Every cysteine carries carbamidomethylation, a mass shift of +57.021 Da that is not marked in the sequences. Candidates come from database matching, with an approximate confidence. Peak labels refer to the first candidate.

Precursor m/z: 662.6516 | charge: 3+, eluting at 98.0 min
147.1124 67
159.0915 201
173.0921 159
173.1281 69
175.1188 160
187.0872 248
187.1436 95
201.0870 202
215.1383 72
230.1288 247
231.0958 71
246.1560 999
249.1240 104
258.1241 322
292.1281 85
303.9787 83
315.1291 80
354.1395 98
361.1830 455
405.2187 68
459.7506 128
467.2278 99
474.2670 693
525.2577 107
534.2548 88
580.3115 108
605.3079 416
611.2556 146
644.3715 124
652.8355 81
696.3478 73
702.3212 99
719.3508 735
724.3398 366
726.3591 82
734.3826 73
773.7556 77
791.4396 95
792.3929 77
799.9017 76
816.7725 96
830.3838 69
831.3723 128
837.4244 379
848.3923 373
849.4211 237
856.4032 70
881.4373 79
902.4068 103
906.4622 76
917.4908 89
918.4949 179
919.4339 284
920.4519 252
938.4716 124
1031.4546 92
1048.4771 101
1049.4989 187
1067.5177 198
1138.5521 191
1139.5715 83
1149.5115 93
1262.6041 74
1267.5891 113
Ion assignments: 175.1188 y1 +R | 246.1560 y2 +A | 361.1830 y3 +D | 474.2670 y4 +L | 605.3079 y5 +M | 719.3508 y6 +N | 848.3923 y7 +E | 919.4339 y8 +A | 1048.4771 y9 +E | 1149.5115 y10 +T | 1262.6041 y11 +L | 258.1241 b2 +AW | 611.2556 b5 +ESH | 724.3398 b6 +I | 837.4244 b7 +L | 938.4716 b8 +T | 1067.5177 b9 +E | 1138.5521 b10 +A | 1267.5891 b11 +E | 702.3212 y6-NH3 | 830.3838 y7-H2O | 831.3723 y7-NH3 | 902.4068 y8-NH3 | 1031.4546 y9-NH3 | 856.4032 y15-NH3 2+ | 1049.4989 b9-H2O | 525.2577 b9-H2O 2+ | 230.1288 a2 | 696.3478 a6 | 173.0921 internal EA-CO | 187.1436 internal LT-CO | 201.0870 internal EA | 215.1383 internal LT | 231.0958 internal TE | 315.1291 internal AEN | 354.1395 internal ESH | 467.2278 internal ESHI | 159.0915 imm(W)
Best candidate: AWESHILTEAENMLDAR (almost certain)
Mods: none | Formula: C85H132N24O29S | Calculated mass: 1984.9313 Da | Mass error: +0.9 ppm | Bonds covered: 13 of 16 | Organism: Bos taurus | Residues whose order the peaks leave open: A1-W2, E3-H5

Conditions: The analysed material came from Bos taurus. Holstein bull calves were fed a high or moderate plane of nutrition for the first 12 weeks of life. Testes parenchyma proteomes were compared to see how early life nutrition affects testicular development. Experimental condition: material: testes parenchyma. Digestion: trypsin. Acquired on Q Exactive with HCD.